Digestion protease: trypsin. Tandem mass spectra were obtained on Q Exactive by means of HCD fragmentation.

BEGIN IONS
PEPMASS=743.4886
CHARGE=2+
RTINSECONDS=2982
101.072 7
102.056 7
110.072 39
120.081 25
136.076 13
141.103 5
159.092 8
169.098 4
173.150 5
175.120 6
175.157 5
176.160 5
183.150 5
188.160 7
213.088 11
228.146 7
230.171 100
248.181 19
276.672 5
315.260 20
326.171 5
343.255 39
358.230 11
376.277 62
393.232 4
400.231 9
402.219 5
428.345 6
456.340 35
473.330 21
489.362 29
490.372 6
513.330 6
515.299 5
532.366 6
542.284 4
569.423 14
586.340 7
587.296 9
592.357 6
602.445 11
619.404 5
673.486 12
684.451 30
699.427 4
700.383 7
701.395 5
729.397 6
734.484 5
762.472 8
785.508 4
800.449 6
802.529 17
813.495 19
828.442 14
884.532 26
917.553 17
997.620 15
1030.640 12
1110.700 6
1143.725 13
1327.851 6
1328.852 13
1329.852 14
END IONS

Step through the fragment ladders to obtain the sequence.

The precursor has m/z 743.4886 and charge 2+, which gives a neutral mass of 1484.963 Da.

From the C-terminus, the y series, with water plus one proton (19.018) as its origin:
y1 376.277: +357.259 = K(+229.16)
y2 489.362: +113.085 = L/I
y3 602.445: +113.083 = L/I
y4 673.486: +71.041 = A
y5 802.529: +129.043 = E
y6 917.553: +115.024 = D
y7 1030.640: +113.087 = L/I
y8 1143.725: +113.085 = L/I
From: last y ion; to: whole peptide (MH+); difference: 342.24 = L/I with the terminal +229.16

Reading from the N-terminal end, the b series starts at a proton (1.007):
b1 343.255: +342.248 = L/I with the terminal +229.16
b2 456.340: +113.085 = L/I
b3 569.423: +113.083 = L/I
b4 684.451: +115.028 = D
b5 813.495: +129.044 = E
b6 884.532: +71.037 = A
b7 997.620: +113.088 = L/I
b8 1110.700: +113.080 = L/I
Gap from the last b ion to MH+ - H2O: 357.26 = K(+229.16)

[TMT6plex]-LLIDEAILK[TMT6plex] matches; calculated mass 1484.958 Da. These steps cannot tell L from I.

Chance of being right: 99%
Peak annotations: 230.171 = tag ion, 376.277 = y1, 343.255 = b1, 456.340 = b2, 684.451 = b4, 489.362 = y2, 884.532 = b6, 315.260 = a1, 813.495 = b5, 802.529 = y5, 917.553 = y6, 997.620 = b7, 569.423 = b3, 1143.725 = y8, 1030.640 = y7, 673.486 = y4, 602.445 = y3, 102.056 = E immonium, 428.345 = a2, 1110.700 = b8, 734.484 = parent-H2O++